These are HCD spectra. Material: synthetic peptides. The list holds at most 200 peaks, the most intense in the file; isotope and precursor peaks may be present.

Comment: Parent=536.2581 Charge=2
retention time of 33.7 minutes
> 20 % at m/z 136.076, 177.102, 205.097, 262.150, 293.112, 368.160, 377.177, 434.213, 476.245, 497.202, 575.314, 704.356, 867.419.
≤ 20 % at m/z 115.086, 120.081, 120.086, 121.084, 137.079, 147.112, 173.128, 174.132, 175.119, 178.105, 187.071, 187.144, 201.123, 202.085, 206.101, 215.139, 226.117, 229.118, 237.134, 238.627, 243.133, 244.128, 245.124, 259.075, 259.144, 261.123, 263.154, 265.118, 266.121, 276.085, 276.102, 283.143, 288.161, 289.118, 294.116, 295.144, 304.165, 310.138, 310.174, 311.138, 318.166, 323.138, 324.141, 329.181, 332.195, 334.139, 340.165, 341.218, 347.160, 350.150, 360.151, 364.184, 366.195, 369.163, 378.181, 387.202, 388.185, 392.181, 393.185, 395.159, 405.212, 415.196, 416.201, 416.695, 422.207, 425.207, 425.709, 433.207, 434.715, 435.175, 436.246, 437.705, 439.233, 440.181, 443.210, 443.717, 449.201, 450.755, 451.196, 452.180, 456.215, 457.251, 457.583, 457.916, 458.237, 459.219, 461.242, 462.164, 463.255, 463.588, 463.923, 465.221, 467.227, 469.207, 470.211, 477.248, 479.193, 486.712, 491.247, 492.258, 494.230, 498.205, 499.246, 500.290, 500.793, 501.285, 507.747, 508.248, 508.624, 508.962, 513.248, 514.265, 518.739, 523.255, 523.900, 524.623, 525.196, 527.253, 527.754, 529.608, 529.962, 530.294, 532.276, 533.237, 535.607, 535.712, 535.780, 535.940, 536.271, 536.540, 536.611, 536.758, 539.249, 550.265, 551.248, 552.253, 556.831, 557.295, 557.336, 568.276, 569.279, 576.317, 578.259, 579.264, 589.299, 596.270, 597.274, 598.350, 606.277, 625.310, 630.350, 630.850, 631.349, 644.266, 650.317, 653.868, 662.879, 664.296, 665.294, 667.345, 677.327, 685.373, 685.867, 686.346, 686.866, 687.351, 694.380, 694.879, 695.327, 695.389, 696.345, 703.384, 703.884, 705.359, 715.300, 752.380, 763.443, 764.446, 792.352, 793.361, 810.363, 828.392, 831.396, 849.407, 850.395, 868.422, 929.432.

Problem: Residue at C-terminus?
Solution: It is arginine (R).

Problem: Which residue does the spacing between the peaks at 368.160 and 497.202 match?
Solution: The gap comes to 129.042. The residue that fits is glutamate (E), residue mass 129.043.

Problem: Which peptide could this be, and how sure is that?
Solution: GFYEVVDSR, probability 99%

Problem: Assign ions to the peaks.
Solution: immonium F (120.08); immonium F isotope (121.08); immonium Y (136.08); immonium Y isotope (137.08); y1+ (175.12); a2+ (177.10); a2+ isotope (178.11); int. EV-CO (201.12); b2+ (205.10); b2+ isotope (206.10); int. EV (229.12); y4++ (238.63); y2-NH3+ (245.12); y2+ (262.15); y2+ isotope (263.15); int. YE-CO (265.12); int. YE-CO isotope (266.12); int. FY-CO (283.14); y5++ (288.16); int. YE (293.11); int. YE isotope (294.12); int. FY (311.14); a3+ (340.17); b3-H2O+ (350.15); y3-NH3+ (360.15); b3+ (368.16); b3+ isotope (369.16); y3+ (377.18); y3+ isotope (378.18); int. YEV (392.18); int. YEV isotope (393.19); y7-H2O++ (425.21); y7-H2O++ isotope (425.71); y7++ (434.21); y7++ isotope (434.72); int. FYE (440.18); int. EVVD (443.21); y4-H2O+ (458.24); y4-NH3+ (459.22); a4+ (469.21); a4+ isotope (470.21); y4+ (476.25); y4+ isotope (477.25); b4-H2O+ (479.19); int. YEVV (491.25); b4+ (497.20); b4+ isotope (498.21); y8++ (507.75); y8++ isotope (508.25); p-H2O++ (527.25); p-H2O++ isotope (527.75); int. FYEV (539.25); a5+ (568.28); a5+ isotope (569.28); y5+ (575.31); y5+ isotope (576.32); b5-H2O+ (578.26); b5-H2O+ isotope (579.26); b5+ (596.27); b5+ isotope (597.27); b6-H2O+ (677.33); y6-H2O+ (686.35); y6-H2O+ isotope (687.35); y6+ (704.36); y6+ isotope (705.36); b7-H2O+ (792.35); b7-H2O+ isotope (793.36); b7+ (810.36); y7-H2O+ (849.41); y7-NH3+ (850.40); y7+ (867.42); y7+ isotope (868.42)

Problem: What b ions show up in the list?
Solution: b2, b3, b4, b5 and b7.

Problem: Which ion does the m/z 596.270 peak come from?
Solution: m/z 596.270, ion b5+, the first 5 residues (GFYEV), charge 1+.

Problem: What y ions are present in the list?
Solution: y1, y2, y3, y4, y5, y6, y7 and y8.